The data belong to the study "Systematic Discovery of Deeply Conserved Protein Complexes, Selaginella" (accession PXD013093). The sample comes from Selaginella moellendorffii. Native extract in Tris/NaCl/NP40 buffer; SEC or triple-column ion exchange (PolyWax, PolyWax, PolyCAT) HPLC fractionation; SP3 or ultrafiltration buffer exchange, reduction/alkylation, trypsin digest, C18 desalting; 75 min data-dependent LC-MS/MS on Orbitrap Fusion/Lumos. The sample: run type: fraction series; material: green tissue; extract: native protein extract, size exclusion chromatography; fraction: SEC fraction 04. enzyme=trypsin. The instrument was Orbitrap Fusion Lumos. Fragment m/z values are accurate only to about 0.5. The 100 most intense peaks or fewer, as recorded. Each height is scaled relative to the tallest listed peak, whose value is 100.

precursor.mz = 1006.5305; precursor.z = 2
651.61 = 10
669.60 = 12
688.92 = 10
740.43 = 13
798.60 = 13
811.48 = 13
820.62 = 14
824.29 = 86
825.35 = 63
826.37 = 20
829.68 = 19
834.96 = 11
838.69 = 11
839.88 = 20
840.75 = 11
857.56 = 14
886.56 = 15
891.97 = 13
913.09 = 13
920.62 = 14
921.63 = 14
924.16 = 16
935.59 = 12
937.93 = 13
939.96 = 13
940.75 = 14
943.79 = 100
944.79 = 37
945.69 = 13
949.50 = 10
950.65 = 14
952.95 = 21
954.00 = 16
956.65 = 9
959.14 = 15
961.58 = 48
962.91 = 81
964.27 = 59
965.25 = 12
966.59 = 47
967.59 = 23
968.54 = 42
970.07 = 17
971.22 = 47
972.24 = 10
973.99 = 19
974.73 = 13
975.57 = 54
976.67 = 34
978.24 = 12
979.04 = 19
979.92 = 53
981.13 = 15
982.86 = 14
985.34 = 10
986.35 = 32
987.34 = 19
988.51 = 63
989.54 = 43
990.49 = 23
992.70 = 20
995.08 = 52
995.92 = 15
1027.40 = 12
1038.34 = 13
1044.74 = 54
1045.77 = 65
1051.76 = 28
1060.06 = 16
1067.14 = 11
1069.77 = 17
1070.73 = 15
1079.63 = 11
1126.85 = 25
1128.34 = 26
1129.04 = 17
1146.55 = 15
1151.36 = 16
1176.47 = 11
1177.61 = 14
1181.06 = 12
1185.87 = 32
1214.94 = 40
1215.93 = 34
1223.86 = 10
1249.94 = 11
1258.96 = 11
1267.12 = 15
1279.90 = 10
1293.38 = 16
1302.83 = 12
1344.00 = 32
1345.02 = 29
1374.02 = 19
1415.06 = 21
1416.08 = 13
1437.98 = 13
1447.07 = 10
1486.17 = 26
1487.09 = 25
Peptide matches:
#1 LEGGAVAAEGLTPTGLEEGIK	fairly confident, 90%
PTMs: none | Formula: C87H146N22O32 | Calculated monoisotopic mass: 2011.0474 Da | Precursor mass error: -0.4 ppm | Matched intensity: 24% | Backbone bonds with an ion: 7 of 20 | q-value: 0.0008 | Protein: SAP domain-containing protein (SELMODRAFT_442865, D8RWQ6) | Organism: Selaginella moellendorffii | Residues the ladder does not order: L1-V6, G10-L11, P13-L16, E17-K21
Peak assignments: 651.61 b8-H2O, 669.60 b8, 798.60 b9, 943.79 y9, 944.79 y9 13C, 968.54 b11, 1044.74 y10, 1051.76 b12-H2O, 1069.77 b12, 1214.94 y12, 1215.93 y12 13C, 1249.94 b14-H2O, 1344.00 y13, 1345.02 y13 13C, 1415.06 y14, 1416.08 y14 13C, 1437.98 b16, 1486.17 y15, 1487.09 y15 13C